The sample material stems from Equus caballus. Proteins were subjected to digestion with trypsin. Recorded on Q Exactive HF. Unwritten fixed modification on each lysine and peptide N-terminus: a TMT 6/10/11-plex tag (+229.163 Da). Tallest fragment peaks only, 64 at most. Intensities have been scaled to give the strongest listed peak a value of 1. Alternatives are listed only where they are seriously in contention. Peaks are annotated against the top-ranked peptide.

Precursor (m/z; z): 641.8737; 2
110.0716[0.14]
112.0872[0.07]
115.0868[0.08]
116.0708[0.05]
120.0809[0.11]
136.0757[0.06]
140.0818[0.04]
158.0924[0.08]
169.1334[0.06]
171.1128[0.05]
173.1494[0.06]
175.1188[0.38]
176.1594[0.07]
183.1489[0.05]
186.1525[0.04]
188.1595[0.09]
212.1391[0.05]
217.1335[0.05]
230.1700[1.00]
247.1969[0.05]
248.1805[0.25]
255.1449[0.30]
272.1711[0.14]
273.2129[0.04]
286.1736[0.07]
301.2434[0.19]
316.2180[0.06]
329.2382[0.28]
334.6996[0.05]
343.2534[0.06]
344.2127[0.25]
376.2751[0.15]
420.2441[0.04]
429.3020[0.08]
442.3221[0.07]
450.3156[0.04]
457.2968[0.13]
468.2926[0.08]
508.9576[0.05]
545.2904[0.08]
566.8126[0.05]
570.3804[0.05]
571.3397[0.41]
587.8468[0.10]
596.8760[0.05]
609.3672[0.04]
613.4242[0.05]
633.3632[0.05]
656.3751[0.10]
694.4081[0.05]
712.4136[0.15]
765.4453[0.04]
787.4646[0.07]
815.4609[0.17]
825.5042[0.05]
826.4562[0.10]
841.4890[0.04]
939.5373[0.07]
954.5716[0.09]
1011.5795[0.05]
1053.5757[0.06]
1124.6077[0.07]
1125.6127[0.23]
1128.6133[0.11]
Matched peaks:
- 175.12: y_1 +R
- 272.17: y_2 +P
- 468.29: y_4 +PV
- 712.41: y_6 +PF
- 826.46: y_7 +N
- 939.54: y_8 +I
- 344.21: b_1 +N
- 457.30: b_2 +I
- 571.34: b_3 +N
- 815.46: b_5 +PF
- 1011.58: b_7 +PV
- 158.09: y_1-NH3
- 255.14: y_2-NH3
- 316.22: a_1
- 429.30: a_2
- 787.46: a_5
- 633.36: precursor-NH3 2+
- 112.09: R-NH3 immonium
- 120.08: F immonium
- 230.17: tag ion
Match: NINPFPVPR
Certainty: 0.99
Next best: none
PTMs: only the fixed ones
Chemical formula: C57[13C]4H96N15[15N]O14
Theoretical neutral mass: 1281.7396 Da
Share of listed intensity explained: 52%
Bond coverage: 6 of 8
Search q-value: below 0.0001
Observed mass: 1281.733 Da
Likely co-fragmented peptide: VLQSPALGLR/2 at m/z 641.90, with b_2 442.32, b_3 570.38, b_6 825.50, y_8 841.49, y_9 954.57